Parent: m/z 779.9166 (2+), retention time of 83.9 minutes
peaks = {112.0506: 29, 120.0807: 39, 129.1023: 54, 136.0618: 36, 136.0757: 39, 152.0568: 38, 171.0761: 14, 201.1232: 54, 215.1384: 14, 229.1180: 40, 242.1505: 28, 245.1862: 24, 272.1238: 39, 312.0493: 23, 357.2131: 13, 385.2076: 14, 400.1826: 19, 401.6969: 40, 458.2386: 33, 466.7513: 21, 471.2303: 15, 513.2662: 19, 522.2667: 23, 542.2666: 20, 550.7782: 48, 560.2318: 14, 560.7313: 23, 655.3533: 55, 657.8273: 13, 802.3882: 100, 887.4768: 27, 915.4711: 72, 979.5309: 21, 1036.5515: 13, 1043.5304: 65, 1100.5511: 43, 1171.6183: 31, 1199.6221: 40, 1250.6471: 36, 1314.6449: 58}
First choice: GADARALM(+15.99)LQGVDLL
Confidence: very strong
Could also be: none found
PTMs: oxidation on M8 | Calculated monoisotopic mass: 1557.8185 Da | Explained intensity: 73% | Cleavages seen: 9 of 14 | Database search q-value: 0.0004 | From protein: 60 kDa heat shock protein, mitochondrial (HSPD1, P10809) | Protein positions: 33-47
Fragment matches: 201.1232 [int. DL-CO], 229.1180 [int. DL], 242.1505 [int. LQ], 245.1862 [y2], 272.1238 [int. GVD], 385.2076 [int. GVDL], 400.1826 [int. QGVD], 401.6969 [b8++], 458.2386 [b9++], 471.2303 [b5], 513.2662 [b10-H2O++], 522.2667 [b10++], 542.2666 [b6], 550.7782 [b11++], 655.3533 [b7], 657.8273 [b13++], 802.3882 [b8], 887.4768 [a9], 915.4711 [b9], 979.5309 [b10-CH4SO], 1036.5515 [b11-CH4SO], 1043.5304 [b10], 1100.5511 [b11], 1171.6183 [a12], 1199.6221 [b12], 1250.6471 [b13-CH4SO], 1314.6449 [b13]

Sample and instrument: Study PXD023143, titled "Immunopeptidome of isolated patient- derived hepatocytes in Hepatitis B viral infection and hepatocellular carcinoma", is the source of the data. Sample from Homo sapiens. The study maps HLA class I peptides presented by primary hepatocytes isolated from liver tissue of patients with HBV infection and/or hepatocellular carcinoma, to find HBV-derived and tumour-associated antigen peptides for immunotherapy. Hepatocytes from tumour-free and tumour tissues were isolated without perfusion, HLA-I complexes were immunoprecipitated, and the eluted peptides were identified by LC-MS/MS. Sample conditions: extract: HLA-I bound peptides (immunoprecipitation). The samples were not digested with a protease. Run on Orbitrap Fusion Lumos, fragmented with HCD.